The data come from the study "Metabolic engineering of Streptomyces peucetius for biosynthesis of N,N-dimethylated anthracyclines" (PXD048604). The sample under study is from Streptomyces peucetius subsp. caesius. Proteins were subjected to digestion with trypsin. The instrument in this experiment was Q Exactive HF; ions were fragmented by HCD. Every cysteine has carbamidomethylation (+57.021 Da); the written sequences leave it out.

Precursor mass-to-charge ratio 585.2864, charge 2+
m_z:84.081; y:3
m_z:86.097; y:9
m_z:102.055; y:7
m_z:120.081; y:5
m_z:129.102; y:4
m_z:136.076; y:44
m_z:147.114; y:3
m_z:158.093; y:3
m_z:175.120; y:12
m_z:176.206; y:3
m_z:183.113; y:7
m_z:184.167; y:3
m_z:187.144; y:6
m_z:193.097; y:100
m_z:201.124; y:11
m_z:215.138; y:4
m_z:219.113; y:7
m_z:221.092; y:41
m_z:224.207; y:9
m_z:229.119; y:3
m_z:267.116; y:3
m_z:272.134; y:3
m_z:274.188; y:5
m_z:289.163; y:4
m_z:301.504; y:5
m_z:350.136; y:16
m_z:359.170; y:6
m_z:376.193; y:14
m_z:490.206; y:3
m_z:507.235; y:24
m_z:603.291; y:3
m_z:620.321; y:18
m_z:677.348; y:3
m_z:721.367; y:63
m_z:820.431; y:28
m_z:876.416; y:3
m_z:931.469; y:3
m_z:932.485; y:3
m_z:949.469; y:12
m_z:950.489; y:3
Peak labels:
ion	m/z
imm(L/I)	86.097
imm(E)	102.055
imm(Y)	136.076
y1-NH3	158.093
y1	175.120
int(VT-H2O)	183.113
int(TL-CO)	187.144
a2	193.097
int(VT)	201.124
int(TL)	215.138
b2	221.092
int(EV)	229.119
y2-NH3	272.134
y2	289.163
b3	350.136
y3-NH3	359.170
y3	376.193
y4-NH3	490.206
y4	507.235
y5-NH3	603.291
y5	620.321
y6	721.367
y7	820.431
y8-H2O	931.469
y8	949.469
Assignment: GYEVTLMSNR 99%
PTMs: none
Chemical formula: C49H80N14O17S
Calculated monoisotopic mass: 1168.5547 Da
Precursor error: +3.1 ppm
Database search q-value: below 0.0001
Source protein: FAD-binding oxidoreductase (OGH68_24785, A0ABY6IBH9)
Precursor neutral mass: 1168.558 Da
Order not fixed by the main ion series: G1-Y2